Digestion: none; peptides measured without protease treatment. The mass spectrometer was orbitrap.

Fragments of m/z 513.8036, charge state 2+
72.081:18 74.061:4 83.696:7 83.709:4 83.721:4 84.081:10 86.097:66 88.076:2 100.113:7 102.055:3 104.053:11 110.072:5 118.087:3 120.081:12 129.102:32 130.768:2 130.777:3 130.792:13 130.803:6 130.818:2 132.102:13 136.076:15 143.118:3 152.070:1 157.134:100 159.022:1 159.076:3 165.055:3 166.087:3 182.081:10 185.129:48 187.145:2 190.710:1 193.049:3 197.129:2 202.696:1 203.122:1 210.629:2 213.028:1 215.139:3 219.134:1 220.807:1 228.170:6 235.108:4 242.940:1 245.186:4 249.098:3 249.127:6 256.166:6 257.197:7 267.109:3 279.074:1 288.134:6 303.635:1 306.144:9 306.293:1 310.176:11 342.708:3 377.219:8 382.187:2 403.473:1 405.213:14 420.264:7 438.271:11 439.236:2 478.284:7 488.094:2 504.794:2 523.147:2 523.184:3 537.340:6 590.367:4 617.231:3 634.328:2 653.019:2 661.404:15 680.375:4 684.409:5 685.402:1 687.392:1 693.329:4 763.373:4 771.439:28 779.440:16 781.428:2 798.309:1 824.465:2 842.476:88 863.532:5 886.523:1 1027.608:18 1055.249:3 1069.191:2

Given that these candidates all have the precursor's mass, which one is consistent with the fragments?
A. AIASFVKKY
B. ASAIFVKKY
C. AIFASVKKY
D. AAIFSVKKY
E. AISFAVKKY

Which one? A, AIASFVKKY. The b and y ion matches total 11 for A, 8 for B, 7 for C, 7 for D and 7 for E.

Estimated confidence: 99%
Explained peaks:
157.134 → a2+
842.476 → y7+
86.097 → Imm-L/I
185.129 → b2+
771.439 → y6+
72.081 → Imm-V
136.076 → Imm-Y
405.213 → internal-ASFV
120.081 → Imm-F
310.176 → y2+
438.271 → y3+
182.081 → y1+
84.081 → Imm-K-NH3
306.144 → internal-ASF
377.219 → y6-H2O++
257.197 → internal-KK
478.284 → y8++
256.166 → b3+
537.340 → y4+
228.170 → a3+
288.134 → internal-ASF-H2O
684.409 → y5+
235.108 → internal-SF
159.076 → internal-AS
342.708 → y5++
504.794 → precursor-H2O++
824.465 → y7-H2O+